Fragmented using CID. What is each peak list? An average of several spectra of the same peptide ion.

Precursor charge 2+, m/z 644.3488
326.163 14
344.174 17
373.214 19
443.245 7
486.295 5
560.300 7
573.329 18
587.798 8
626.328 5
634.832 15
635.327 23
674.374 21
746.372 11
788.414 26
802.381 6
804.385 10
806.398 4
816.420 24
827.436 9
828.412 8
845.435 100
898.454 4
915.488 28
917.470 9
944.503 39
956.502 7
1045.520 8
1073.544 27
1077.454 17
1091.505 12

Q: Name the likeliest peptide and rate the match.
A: {"LTEVGNTSLPTR": "99%"}

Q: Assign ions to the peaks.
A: 845.44: y8; 944.50: y9; 1073.54: y10; 788.41: y7; 674.37: y6; 373.21: y3; 573.33: y5; 344.17: b3; 326.16: b3-18; 587.80: y11(2+); 828.41: y8-17; 443.25: b4; 802.38: b8; 486.30: y4